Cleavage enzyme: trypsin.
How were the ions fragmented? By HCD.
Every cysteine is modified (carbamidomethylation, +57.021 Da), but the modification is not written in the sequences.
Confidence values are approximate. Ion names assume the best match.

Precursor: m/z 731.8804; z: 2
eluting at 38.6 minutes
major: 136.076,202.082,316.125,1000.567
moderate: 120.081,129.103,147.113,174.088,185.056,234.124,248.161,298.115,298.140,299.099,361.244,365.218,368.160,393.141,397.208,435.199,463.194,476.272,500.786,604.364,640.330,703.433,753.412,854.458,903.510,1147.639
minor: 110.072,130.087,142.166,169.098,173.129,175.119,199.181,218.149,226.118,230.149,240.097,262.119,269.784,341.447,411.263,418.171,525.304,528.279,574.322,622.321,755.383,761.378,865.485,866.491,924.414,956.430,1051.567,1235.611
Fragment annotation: 1000.57 [y9] | 202.08 [b2] | 316.13 [b3] | 463.19 [b4] | 500.79 [y9^2] | 129.10 [y1-H2O] | 703.43 [y6] | 147.11 [y1] | 120.08 [Imm-F] | 234.12 [int(NF-CO)] | 298.12 [b3-H2O] | 435.20 [a4] | 298.14 [int(PAE)] | 397.21 [int(PAEV)] | 174.09 [a2] | 604.36 [y5] | 1147.64 [y10] | 299.10 [b3-NH3] | 185.06 [b2-NH3] | 640.33 [int(PAEVKD)] | 903.51 [y8] | 476.27 [y4] | 361.24 [y3] | 248.16 [y2] | 525.30 [int(PAEVK)] | 574.32 [y10^2] | 130.09 [y1-NH3] | 169.10 [int(PA)] | 230.15 [y2-H2O] | 262.12 [int(NF)]
Peptide call: NSNFPAEVKDLTK, secure
Modified residues: none
Formula: C64H103N17O22
Calculated mass: 1461.7464 Da
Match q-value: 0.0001
From protein: Dedicator of cytokinesis protein 10 (DOCK10, Q96BY6)
Protein positions: 1647-1659
Protein's organism: Homo sapiens
Observed mass: 1461.746 Da